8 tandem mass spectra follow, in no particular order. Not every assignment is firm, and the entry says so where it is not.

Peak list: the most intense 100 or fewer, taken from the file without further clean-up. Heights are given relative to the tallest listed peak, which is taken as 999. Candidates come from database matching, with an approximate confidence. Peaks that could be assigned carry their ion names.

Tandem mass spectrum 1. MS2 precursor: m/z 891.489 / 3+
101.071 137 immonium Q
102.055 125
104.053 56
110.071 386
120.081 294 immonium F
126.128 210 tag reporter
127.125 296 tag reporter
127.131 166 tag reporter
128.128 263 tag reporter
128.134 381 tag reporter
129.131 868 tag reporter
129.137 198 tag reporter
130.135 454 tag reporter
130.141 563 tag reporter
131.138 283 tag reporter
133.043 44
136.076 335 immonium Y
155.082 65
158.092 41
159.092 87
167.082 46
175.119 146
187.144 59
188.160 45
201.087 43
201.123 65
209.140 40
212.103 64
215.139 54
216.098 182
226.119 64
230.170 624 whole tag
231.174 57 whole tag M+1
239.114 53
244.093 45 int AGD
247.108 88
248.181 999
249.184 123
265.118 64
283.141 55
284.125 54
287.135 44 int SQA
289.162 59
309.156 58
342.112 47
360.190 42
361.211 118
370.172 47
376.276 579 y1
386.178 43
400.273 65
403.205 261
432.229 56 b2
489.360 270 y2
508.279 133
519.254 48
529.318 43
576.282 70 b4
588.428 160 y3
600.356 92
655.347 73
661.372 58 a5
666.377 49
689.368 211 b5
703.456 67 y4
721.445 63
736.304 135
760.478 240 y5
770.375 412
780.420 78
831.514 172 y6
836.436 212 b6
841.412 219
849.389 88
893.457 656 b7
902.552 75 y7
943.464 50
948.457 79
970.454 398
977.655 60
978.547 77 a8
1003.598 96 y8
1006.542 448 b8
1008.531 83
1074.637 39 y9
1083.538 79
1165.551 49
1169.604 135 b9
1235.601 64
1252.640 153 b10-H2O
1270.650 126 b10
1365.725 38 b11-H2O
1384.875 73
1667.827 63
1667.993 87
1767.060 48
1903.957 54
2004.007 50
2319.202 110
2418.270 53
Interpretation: [TMT6plex]-SDSGLFGIYTISQATAAGDVIK[TMT6plex] - confident
Intensity explained: 58% | Bonds covered: 17 of 21

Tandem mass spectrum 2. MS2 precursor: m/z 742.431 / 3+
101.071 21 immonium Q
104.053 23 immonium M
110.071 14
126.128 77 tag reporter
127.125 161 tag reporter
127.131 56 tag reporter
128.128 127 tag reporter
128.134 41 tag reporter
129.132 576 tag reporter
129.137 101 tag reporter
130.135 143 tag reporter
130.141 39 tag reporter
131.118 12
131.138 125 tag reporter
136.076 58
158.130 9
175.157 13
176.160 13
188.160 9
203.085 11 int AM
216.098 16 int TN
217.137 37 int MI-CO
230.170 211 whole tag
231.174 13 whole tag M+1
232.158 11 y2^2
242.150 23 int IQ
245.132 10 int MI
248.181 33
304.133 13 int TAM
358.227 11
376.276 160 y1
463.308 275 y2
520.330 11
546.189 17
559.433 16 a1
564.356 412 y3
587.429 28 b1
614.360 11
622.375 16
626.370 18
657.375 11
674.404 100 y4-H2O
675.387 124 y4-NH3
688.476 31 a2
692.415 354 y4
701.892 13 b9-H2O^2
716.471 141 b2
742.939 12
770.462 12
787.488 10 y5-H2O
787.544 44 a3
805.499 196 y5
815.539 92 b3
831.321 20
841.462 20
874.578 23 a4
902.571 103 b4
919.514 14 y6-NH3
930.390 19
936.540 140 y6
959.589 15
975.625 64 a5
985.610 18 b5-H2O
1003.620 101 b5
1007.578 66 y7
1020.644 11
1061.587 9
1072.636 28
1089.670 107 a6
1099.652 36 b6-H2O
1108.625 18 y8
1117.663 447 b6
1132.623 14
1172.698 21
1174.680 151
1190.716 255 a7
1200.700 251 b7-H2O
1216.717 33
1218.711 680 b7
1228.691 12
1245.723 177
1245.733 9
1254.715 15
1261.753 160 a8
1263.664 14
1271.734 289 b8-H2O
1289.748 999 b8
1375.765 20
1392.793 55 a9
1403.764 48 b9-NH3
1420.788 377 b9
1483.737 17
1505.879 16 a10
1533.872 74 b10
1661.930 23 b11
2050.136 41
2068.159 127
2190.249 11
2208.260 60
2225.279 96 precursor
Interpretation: [TMT6plex]-K[TMT6plex]EVSTNTAMIQTSK[TMT6plex] - confident
Intensity explained: 88% | Bonds covered: 13 of 13

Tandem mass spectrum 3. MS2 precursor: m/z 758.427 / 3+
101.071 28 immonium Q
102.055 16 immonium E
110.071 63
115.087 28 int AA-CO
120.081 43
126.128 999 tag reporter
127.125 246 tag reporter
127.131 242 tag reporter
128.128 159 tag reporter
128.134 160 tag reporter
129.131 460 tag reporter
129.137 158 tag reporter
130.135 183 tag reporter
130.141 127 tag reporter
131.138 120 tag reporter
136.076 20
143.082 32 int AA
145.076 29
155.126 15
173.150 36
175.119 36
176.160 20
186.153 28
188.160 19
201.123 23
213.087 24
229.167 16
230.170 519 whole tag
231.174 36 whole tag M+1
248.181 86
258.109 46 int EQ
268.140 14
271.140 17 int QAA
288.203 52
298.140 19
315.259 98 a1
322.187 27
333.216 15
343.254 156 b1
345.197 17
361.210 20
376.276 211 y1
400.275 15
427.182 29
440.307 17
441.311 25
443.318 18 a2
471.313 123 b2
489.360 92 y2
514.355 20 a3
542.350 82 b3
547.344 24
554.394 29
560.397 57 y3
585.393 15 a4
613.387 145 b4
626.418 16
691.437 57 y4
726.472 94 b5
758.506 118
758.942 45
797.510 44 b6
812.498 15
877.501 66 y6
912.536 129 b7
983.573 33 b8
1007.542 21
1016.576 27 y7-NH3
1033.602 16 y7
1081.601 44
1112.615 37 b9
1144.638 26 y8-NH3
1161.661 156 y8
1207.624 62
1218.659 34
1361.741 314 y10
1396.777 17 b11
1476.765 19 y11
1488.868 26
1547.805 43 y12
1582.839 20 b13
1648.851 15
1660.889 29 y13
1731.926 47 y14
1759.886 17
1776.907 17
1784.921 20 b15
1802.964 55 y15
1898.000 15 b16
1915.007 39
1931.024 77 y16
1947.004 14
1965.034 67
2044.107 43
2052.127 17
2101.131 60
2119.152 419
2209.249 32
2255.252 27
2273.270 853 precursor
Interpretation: [TMT6plex]-LQAAIADAEQRGEMALK[TMT6plex] - confident
Intensity explained: 78% | Bonds covered: 15 of 16

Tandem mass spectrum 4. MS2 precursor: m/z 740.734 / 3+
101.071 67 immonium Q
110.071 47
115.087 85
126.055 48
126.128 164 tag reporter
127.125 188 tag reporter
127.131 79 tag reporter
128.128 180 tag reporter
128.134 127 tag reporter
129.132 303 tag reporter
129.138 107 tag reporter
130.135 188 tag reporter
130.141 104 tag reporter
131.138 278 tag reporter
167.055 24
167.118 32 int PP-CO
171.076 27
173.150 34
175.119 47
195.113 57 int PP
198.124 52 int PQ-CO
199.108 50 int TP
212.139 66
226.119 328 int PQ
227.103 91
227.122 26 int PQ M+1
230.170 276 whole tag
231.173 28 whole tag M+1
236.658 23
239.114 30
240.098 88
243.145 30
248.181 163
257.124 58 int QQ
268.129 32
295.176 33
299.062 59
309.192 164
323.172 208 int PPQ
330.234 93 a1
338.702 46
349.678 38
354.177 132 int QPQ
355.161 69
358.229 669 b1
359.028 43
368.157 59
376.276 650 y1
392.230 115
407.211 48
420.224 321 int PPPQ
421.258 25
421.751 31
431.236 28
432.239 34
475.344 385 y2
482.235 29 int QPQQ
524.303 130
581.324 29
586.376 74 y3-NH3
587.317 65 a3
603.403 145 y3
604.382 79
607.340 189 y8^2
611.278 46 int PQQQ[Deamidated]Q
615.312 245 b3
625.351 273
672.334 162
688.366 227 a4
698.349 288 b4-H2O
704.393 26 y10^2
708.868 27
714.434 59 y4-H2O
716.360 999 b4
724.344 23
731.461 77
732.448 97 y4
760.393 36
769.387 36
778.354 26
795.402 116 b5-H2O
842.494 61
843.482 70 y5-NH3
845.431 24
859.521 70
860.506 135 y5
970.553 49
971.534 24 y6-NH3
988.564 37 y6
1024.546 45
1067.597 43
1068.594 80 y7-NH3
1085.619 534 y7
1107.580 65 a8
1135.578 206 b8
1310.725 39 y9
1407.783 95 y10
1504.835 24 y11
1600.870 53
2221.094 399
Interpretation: [TMT6plex]-QPC[Carbamidomethyl]TPPPQPQQQ[Deamidated]QVK[TMT6plex] - possible or [TMT6plex]-QPC[Carbamidomethyl]TPPPQPQQ[Deamidated]QQVK[TMT6plex] - unlikely or [TMT6plex]-QPC[Carbamidomethyl]TPPPQPQQQQ[Deamidated]VK[TMT6plex] - unlikely or [TMT6plex]-QPC[Carbamidomethyl]TPPPQPQ[Deamidated]QQQVK[TMT6plex] - unlikely
Positional isomers that this scan does not fully resolve.

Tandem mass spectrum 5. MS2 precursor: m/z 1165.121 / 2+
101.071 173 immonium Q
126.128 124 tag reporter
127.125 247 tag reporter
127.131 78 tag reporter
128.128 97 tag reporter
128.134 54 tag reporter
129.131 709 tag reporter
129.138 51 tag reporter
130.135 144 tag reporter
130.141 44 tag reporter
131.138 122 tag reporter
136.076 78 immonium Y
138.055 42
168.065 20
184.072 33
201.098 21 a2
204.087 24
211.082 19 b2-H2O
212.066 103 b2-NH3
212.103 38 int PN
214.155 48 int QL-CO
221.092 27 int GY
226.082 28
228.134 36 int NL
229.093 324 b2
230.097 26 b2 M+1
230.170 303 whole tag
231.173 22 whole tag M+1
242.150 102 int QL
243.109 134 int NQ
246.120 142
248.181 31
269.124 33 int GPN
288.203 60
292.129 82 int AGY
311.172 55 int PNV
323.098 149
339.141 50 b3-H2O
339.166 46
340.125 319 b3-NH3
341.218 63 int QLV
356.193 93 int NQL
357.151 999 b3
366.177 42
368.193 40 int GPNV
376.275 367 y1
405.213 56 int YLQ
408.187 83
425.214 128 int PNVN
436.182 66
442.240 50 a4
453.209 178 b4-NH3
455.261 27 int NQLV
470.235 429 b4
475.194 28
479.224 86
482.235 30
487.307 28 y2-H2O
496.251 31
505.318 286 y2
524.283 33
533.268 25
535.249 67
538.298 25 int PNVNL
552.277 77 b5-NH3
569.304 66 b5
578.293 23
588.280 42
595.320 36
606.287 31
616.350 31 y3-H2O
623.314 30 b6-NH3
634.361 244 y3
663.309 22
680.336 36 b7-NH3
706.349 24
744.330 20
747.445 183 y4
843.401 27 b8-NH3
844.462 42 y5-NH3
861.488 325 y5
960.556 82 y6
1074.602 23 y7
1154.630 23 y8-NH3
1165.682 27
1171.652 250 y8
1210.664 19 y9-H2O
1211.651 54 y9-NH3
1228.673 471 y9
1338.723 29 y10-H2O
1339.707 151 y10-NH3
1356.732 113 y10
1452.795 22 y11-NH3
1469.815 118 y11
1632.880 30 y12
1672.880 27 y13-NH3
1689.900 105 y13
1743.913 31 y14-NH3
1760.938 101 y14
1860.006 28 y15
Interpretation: NNQLVAGYLQGPNVNLEEK[TMT6plex] - confident
Intensity explained: 88% | Bonds covered: 17 of 18

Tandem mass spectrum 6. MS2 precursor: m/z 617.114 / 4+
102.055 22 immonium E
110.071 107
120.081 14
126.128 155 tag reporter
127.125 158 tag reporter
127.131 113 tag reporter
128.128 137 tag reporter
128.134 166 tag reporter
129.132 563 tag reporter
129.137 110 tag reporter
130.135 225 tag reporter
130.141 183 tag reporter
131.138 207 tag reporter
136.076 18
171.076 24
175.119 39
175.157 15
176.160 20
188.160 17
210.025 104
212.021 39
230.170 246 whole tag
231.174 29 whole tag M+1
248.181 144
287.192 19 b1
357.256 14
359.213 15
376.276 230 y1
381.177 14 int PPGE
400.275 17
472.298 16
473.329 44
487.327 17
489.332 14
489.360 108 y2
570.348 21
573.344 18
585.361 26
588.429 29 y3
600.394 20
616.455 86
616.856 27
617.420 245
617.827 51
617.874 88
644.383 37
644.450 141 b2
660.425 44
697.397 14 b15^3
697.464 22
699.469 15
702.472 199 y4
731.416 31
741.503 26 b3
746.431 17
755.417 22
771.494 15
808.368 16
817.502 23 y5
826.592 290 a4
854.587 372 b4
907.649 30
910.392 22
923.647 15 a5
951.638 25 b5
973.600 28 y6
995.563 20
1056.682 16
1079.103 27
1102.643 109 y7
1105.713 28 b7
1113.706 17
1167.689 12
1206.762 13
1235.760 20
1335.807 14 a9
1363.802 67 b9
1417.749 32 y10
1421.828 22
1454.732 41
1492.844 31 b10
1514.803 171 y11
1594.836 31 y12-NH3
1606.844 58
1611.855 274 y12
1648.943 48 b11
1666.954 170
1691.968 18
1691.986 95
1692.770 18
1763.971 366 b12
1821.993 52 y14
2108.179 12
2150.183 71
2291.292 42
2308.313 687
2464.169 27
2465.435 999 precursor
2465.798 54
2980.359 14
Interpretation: [TMT6plex]-GK[TMT6plex]PLPPGEEERN[Deamidated]NVLK[TMT6plex] - probable or [TMT6plex]-GK[TMT6plex]PLPPGEEERNN[Deamidated]VLK[TMT6plex] - unlikely
Positional isomers that this scan does not fully resolve.
Intensity explained: 67% | Bonds covered: 14 of 15

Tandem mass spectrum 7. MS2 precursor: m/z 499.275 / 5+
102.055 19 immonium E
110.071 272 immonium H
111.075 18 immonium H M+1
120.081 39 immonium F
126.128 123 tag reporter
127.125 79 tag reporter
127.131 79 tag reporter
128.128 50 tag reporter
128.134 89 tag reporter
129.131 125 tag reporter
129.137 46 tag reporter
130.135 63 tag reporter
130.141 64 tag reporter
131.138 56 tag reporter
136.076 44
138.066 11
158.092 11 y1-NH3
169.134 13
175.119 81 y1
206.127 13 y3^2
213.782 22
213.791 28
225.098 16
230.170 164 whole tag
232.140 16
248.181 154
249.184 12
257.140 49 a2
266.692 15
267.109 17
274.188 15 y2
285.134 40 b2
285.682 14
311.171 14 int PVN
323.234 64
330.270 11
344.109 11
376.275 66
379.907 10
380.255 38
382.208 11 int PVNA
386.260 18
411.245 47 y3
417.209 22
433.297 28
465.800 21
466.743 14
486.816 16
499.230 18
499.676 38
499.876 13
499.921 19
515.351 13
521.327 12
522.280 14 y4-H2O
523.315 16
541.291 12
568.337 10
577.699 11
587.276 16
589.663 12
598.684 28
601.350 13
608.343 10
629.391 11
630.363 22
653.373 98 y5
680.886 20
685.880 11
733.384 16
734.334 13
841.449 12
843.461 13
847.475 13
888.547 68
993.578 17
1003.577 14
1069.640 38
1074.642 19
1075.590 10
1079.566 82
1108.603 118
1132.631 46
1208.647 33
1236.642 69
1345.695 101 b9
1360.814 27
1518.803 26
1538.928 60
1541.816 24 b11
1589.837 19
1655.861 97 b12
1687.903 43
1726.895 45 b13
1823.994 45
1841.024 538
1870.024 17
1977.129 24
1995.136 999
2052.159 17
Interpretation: HFVDSHHQK[TMT6plex]PVNAIIEHVR - confident
Intensity explained: 37% | Bonds covered: 9 of 18

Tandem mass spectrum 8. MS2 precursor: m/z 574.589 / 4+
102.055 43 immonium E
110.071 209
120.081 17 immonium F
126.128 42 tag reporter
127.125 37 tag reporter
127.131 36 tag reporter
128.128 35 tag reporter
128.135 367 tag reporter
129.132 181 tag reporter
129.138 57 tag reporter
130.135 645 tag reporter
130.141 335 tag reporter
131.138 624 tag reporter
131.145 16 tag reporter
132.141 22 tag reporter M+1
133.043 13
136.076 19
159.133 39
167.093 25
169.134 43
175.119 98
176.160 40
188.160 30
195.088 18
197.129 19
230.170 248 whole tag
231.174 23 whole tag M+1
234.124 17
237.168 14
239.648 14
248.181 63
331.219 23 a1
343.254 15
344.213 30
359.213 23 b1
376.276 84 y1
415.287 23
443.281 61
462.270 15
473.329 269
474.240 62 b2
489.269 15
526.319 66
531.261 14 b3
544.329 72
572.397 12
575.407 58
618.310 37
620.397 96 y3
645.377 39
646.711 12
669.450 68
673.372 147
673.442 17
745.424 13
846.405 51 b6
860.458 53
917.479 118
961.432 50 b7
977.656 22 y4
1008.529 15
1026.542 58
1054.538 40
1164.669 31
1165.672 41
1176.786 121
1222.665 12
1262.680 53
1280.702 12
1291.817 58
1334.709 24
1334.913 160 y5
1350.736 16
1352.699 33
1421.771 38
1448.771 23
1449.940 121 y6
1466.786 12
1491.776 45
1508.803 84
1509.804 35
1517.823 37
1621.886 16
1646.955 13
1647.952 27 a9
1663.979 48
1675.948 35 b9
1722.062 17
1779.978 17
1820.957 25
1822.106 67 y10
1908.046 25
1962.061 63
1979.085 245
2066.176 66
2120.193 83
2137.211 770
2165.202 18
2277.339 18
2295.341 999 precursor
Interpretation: [TMT6plex]-EDGLSDDK[TMT6plex]K[TMT6plex]PFK[TMT6plex] - probable
Intensity explained: 53% | Bonds covered: 8 of 11

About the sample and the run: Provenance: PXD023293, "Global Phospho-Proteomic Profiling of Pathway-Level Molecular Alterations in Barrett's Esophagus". Sample source (organism): Homo sapiens. Peptides were produced with trypsin as the protease. The instrument used was Q Exactive HF-X. Note that fragments of known charge are reported as if singly charged.